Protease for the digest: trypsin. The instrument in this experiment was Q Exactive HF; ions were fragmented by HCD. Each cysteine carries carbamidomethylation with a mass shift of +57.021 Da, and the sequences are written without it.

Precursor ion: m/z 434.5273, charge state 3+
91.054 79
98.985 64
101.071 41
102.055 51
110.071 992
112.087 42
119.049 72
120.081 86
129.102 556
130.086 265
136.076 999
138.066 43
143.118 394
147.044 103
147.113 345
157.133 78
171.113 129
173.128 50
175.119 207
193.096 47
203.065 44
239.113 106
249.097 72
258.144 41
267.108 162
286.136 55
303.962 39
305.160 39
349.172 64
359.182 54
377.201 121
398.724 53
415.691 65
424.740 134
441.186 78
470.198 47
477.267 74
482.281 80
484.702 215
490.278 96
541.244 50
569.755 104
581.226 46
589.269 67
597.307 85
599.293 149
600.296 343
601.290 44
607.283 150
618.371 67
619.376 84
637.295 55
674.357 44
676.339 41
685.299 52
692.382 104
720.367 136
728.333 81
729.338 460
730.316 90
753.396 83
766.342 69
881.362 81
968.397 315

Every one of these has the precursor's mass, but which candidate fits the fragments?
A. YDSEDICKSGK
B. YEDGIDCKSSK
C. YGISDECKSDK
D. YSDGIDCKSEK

Answer: C
b and y ions matched to peaks: 3 for A, 3 for B, 11 for C and 4 for D.

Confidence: secure
Ion assignments:
mz,ion
147.113,y1 +K
349.172,y3 +SD
477.267,y4 +K
637.295,y5 +C
766.342,y6 +E
881.362,y7 +D
441.186,y7 2+
968.397,y8 +S
484.702,y8 2+
541.244,y9 2+ +I
569.755,y10 2+ +G
129.102,y1-H2O
130.086,y1-NH3
193.096,a2
258.144,int(GIS)
102.055,imm E
136.076,imm Y